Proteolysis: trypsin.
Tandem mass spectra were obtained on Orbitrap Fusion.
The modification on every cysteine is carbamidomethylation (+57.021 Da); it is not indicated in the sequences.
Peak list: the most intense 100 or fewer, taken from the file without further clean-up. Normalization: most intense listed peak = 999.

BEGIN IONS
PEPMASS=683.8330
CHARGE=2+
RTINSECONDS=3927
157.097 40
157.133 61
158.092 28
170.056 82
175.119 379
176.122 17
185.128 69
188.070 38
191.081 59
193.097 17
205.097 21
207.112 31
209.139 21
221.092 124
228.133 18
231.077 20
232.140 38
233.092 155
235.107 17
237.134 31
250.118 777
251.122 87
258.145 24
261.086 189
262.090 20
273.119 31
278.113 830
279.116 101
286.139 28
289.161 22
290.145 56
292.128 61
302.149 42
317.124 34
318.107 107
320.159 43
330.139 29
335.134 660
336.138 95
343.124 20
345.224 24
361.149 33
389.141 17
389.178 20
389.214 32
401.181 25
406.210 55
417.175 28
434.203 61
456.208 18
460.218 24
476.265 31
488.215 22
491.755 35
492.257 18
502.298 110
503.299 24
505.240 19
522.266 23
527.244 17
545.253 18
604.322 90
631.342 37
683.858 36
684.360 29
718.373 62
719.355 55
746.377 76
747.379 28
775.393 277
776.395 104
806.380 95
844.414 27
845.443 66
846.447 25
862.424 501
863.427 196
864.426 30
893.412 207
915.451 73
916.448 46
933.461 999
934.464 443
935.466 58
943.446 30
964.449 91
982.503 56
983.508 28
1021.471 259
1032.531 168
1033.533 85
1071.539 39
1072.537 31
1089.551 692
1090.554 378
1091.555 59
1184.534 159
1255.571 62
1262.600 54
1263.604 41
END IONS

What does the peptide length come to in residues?
The peptide has 13 residues.

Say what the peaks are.
| m/z | ion |
|---|---|
| 933.46 | y9 |
| 278.11 | b2 |
| 250.12 | a2 |
| 1089.55 | y11 |
| 335.13 | b3 |
| 862.42 | y8 |
| 934.46 | y9 isotope |
| 175.12 | y1 |
| 1090.55 | y11 isotope |
| 775.39 | y7 |
| 863.43 | y8 isotope |
| 261.09 | b2-NH3 |
| 1032.53 | y10 |
| 221.09 | YG internal |
| 502.30 | y4 |
| 318.11 | b3-NH3 |
| 776.40 | y7 isotope |
| 279.12 | b2 isotope |
| 336.14 | b3 isotope |
| 251.12 | a2 isotope |
| 1033.53 | y10 isotope |
| 915.45 | y9-H2O |
| 718.37 | y6 |
| 434.20 | b4 |
| 1091.56 | y11 2nd isotope |
| 935.47 | y9 2nd isotope |
| 290.15 | y2 |
| 406.21 | a4 |
| 916.45 | y9-H2O isotope |
| 320.16 | YGV internal |
| 157.10 | GV internal |
| 1071.54 | y11-H2O |
| 631.34 | y5 |
| 317.12 | b3-H2O |
| 389.21 | y3 |
| 273.12 | y2-NH3 |
| 1072.54 | y11-H2O isotope |
| 864.43 | y8 2nd isotope |
| 417.18 | b4-NH3 |
| 158.09 | y1-NH3 |
| 844.41 | y8-H2O |
| 258.15 | VAS internal |
| 503.30 | y4 isotope |
| 488.22 | b5-NH3 |
| 262.09 | b2-NH3 isotope |
| 505.24 | b5 |
| 228.13 | GVA internal |
| 176.12 | y1 isotope |
| 193.10 | YG-CO internal |

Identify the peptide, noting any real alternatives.
NYGVASGSELVDR
P(correct): 99%
Not ruled out: none
Likely interfering peptide: IAYGASSDQMLGR, 2+, precursor 684.83. Ions: b2 185.13, y2 232.14, y3 345.22, y4 476.27, y5 604.32, y7 806.38, y8 893.41, y9 964.45, y10 1021.47, y11 1184.53, y12 1255.57